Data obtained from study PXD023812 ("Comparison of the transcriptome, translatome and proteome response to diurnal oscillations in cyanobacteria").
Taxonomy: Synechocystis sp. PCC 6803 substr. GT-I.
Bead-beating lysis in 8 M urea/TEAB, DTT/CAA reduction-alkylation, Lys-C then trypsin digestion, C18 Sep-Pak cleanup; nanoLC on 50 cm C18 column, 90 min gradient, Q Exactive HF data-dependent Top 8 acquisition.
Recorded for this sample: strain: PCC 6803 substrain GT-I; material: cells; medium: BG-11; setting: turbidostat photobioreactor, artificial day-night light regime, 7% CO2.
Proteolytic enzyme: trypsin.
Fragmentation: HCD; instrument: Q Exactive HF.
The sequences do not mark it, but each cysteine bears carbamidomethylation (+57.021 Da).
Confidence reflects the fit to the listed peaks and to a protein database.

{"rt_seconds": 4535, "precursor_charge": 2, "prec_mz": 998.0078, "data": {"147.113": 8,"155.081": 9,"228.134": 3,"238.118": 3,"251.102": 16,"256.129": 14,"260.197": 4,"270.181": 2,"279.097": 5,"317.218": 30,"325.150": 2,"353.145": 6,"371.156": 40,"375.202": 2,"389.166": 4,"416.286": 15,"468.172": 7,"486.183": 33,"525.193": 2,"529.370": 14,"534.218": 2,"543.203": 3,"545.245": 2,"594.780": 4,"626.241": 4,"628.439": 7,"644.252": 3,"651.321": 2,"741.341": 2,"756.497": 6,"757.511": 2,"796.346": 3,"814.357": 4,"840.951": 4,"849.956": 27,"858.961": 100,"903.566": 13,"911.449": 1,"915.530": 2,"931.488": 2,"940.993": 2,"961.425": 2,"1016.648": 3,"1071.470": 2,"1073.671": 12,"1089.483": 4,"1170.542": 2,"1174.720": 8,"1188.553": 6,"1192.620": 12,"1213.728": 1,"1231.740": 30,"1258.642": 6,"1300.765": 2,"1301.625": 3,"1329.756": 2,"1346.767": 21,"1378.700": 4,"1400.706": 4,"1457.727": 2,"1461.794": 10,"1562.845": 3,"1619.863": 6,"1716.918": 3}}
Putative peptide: DYPGTDN[Deamidated]GTGLFQVLVGLK
Conf.: 99%
Chemical formula: C90H139N21O30 | Precursor mass error: +0.7 ppm | Backbone bonds with an ion: 17 of 18 | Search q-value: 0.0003 | Source protein: Phosphoribulokinase (prk, P37101) | Position in protein: 296-314 | Taxon: Synechocystis sp. | Precursor neutral mass: 1994.001 Da | Order taken from the database: D1-Y2
Fragment assignments: y1 +K (147.113), y2 +L (260.197), y3 +G (317.218), y4 +V (416.286), y5 +L (529.370), y6 +V (628.439), y7 +Q (756.497), y8 +F (903.566), y9 +L (1016.648), y10 +G (1073.671), y11 +T (1174.720), y12 +G (1231.740), y13 +N[Deamidated] (1346.767), y14 +D (1461.794), y15 +T (1562.845), y16 +G (1619.863), y17 +P (1716.918), y17++ (858.961), b2 +DY (279.097), b5 +PGT (534.218), y12-H2O (1213.728), y17-H2O++ (849.956), y18-H2O++ (931.488), a2 (251.102), internal-PG (155.081), internal-QV (228.134), internal-PGT-H2O (238.118), internal-PGT (256.129), internal-LVG (270.181), internal-PGTD (371.156), internal-FQV (375.202), internal-PGTDN[Deamidated] (486.183), internal-PGTDN[Deamidated]G (543.203)